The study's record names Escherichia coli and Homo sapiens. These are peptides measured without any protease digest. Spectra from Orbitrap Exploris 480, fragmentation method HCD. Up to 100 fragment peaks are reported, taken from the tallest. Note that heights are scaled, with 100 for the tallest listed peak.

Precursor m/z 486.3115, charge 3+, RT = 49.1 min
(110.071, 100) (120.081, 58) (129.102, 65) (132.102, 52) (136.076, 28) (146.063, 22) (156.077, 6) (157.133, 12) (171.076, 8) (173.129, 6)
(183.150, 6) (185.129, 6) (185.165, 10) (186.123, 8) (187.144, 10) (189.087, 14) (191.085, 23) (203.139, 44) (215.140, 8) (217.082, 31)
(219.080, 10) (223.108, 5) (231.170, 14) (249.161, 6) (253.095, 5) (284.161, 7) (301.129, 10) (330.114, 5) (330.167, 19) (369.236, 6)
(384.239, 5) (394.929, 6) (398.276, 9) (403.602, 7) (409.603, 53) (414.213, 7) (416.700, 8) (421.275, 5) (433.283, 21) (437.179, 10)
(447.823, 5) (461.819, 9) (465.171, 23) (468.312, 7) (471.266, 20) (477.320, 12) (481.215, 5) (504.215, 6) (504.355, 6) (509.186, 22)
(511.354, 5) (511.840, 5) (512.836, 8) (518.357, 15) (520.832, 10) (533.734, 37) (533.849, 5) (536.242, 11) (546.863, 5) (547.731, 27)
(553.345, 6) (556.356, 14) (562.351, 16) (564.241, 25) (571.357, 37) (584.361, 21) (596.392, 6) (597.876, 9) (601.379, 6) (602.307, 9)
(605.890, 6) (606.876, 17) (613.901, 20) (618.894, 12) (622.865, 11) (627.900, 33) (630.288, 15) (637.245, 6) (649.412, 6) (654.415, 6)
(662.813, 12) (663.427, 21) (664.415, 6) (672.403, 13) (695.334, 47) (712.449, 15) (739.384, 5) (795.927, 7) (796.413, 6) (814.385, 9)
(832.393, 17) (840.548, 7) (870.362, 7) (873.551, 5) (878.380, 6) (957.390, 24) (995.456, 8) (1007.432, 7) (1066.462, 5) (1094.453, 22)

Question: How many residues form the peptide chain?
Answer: Residues: 13.

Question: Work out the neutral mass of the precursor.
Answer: From (m/z − 1.00728) × 3 we get 1455.913 Da.

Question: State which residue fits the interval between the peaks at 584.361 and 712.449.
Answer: The step is 128.088; lysine (K) has residue mass 128.095 and matches it.

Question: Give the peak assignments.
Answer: 132.102 -> y1 | 185.129 -> y2-H2O | 203.139 -> y2 | 284.161 -> b5-NH3++ | 384.239 -> b3 | 468.312 -> b8-H2O++ | 471.266 -> b4 | 477.320 -> b8++ | 520.832 -> b9++ | 556.356 -> a5 | 562.351 -> b10-H2O++ | 571.357 -> b10++ | 584.361 -> b5 | 618.894 -> b11-H2O++ | 627.900 -> b11++ | 654.415 -> b12-H2O++ | 663.427 -> b12++ | 712.449 -> b6 | 840.548 -> b7

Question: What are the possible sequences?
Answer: RLNSIKKLSTIAL
Certainty: confident, 99%

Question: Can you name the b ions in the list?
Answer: b3, b4, b5, b6, b7, b8, b9, b10, b11 and b12.

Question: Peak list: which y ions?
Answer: y1 and y2.